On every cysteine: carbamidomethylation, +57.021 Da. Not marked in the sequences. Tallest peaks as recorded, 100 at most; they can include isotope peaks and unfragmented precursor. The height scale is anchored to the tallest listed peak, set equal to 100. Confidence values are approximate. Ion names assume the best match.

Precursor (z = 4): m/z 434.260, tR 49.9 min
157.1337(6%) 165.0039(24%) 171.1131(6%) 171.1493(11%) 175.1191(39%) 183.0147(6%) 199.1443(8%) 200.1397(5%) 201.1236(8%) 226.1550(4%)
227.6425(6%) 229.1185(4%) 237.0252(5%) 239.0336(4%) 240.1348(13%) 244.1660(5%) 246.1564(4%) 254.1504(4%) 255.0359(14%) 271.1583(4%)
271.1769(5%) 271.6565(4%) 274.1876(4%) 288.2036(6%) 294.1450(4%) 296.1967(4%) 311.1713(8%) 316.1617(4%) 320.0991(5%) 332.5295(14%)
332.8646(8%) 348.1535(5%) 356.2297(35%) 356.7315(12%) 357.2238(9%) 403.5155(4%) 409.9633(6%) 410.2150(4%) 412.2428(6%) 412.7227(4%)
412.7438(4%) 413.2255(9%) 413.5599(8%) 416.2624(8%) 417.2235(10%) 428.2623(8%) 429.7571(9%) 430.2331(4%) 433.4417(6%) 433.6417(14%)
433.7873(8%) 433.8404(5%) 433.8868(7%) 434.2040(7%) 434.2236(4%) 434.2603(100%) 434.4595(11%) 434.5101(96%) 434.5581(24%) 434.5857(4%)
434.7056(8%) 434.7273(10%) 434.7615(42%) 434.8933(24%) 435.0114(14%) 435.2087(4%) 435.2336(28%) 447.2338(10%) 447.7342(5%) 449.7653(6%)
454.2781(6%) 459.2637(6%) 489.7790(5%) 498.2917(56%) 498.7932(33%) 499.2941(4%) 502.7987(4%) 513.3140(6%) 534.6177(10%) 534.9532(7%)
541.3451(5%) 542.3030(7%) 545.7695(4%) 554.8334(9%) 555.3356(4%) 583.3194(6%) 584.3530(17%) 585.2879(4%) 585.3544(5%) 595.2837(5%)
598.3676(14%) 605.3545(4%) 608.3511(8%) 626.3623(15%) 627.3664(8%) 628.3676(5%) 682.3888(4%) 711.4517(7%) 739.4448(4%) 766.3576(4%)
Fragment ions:
- parent++++, 434.26
- parent++++ iso1, 434.51
- y8++, 498.29
- y1+, 175.12
- y8++ iso1, 498.79
- b6+, 626.36
- a6+, 598.37
- y8+++, 332.53
- int. RVT, 357.22
- y9++, 554.83
- parent-H2O++++, 429.76
- b4+, 428.26
- b6+ iso1, 627.37
- y8+++ iso1, 332.86
- b6-H2O+, 608.35
- a7+, 711.45
- y7++, 449.77
- int. RVTP, 454.28
- y8-NH3++, 489.78
- b6+ iso2, 628.37
- y9++ iso1, 555.34
- y10++, 605.35
- b7+, 739.44
- y2+, 274.19
- y8++ iso2, 499.29
- b12++, 682.39
Suggested sequence: ARVTPTLPKQDRPVR
Estimated probability: 0.99
Other possibilities: none found
Modified residues: none
Chemical formula: C75H132N26O21
Calculated mass: 1733.0060 Da
Explained intensity: 43%
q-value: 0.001
Protein match: Histone lysine demethylase PHF8 (PHF8, Q9UPP1)
Location: 883-897
Taxon: Homo sapiens
Observed mass: 1733.011 Da
Residues the ladder does not order: A1-T4, K9-R12

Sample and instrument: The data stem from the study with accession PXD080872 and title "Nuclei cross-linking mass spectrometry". The sample derives from Homo sapiens. The digesting enzyme was trypsin. Peptides were fragmented with HCD and the spectra were recorded on Orbitrap Exploris 480.